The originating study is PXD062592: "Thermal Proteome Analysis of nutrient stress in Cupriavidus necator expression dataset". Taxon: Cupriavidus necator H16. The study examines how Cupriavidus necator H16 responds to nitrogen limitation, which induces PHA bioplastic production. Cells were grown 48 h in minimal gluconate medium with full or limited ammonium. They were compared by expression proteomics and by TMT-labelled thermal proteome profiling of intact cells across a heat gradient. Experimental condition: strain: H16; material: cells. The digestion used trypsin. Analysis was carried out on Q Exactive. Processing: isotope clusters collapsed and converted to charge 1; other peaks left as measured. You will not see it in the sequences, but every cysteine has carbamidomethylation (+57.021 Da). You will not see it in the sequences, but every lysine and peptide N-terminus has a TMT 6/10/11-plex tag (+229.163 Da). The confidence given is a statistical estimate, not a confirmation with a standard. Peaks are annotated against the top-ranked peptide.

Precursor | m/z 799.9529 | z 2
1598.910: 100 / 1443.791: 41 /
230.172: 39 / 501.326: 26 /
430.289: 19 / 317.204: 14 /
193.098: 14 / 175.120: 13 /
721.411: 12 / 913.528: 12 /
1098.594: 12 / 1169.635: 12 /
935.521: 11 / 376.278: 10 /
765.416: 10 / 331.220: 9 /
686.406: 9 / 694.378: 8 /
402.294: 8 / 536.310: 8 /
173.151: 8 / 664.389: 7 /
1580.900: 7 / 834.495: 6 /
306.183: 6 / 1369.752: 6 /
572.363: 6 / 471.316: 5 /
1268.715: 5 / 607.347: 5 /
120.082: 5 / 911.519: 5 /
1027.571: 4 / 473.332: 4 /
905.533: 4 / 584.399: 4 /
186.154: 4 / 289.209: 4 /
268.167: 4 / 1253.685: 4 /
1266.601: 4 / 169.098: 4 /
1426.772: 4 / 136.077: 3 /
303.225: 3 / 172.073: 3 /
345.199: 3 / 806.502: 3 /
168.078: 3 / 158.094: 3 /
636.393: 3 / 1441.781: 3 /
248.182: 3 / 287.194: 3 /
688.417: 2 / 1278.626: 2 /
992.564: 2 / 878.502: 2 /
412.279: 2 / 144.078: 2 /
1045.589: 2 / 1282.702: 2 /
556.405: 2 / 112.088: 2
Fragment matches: prec at 1598.910, tag ion at 230.172, b3 at 501.326, b2 at 430.289, b1 at 317.204, b5 at 721.411, y8 at 1098.594, y7 at 935.521, y1 at 376.278, y5 at 765.416, y4 at 694.378, a2 at 402.294, y2 at 536.310, b4 at 664.389, b6 at 834.495, y3 at 607.347, a3 at 473.332, b7 at 905.533, a1 at 289.209, imm(Y) at 136.077, a6 at 806.502, a4 at 636.393, b8 at 992.564, y6 at 878.502, b2-H2O at 412.279, b9-H2O at 1045.589, y10 at 1282.702
Suggested sequence: SIAYGIASACK (confidence 99%)
Mods: only the fixed ones
Calculated monoisotopic mass: 1597.8904 Da
Precursor error: +0.6 ppm
Intensity explained: 59%
Cleavages seen: 10 of 10
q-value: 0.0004
Taxon: Cupriavidus necator